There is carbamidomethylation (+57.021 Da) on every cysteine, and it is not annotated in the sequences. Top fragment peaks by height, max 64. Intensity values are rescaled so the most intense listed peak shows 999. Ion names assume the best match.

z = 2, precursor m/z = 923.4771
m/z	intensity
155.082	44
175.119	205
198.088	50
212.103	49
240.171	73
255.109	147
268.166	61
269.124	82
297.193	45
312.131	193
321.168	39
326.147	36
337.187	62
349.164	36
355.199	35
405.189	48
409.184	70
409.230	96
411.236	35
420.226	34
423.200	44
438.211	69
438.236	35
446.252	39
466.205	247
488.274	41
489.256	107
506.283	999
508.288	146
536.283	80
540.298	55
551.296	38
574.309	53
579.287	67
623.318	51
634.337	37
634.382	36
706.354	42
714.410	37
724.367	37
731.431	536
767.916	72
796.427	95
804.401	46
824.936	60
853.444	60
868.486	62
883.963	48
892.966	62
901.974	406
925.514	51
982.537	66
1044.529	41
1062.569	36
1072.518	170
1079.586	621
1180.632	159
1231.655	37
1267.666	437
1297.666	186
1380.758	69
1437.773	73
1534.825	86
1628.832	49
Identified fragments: 175.12 y_1, 409.23 y_3, 506.28 y_4, 634.38 y_5, 731.43 y_6, 868.49 y_7, 925.51 y_8, 982.54 y_9, 1079.59 y_10, 540.30 y_10²⁺, 1180.63 y_11, 1267.67 y_12, 634.34 y_12²⁺, 1380.76 y_13, 1437.77 y_14, 1534.83 y_15, 767.92 y_15²⁺, 796.43 y_16²⁺, 824.94 y_17²⁺, 853.44 y_18²⁺, 198.09 b_2, 255.11 b_3, 312.13 b_4, 409.18 b_5, 466.21 b_6, 579.29 b_7, 488.27 y_4-H2O, 489.26 y_4-NH3, 714.41 y_6-NH3, 1062.57 y_10-NH3, 438.21 a_6, 551.30 a_7, 155.08 internal GP, 212.10 internal GGP, 268.17 internal PGL, 269.12 internal GGGP, 349.16 internal PGGH, 355.20 internal PGLS, 574.31 internal PGGHPK
Call: [+43.0058]-PGGGPGLSTPGGHPKPPHR (high)
PTMs: carbamylation on the N-terminus
Elemental formula: C80H124N28O23
Precursor error: +0.1 ppm
Bond coverage: 17 of 18
Protein's organism: Homo sapiens
Order taken from the database: P17-H18

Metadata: The sample analysed here came from Homo sapiens. Experimental condition: clinical group: histologically normal; time: fetal; material: brain; extract: basic reversed-phase peptide fractionation; method: basic reversed-phase fractionation, LTQ Orbitrap Elite; fraction: 14. Proteins were subjected to digestion with trypsin. Spectra were acquired by HCD fragmentation.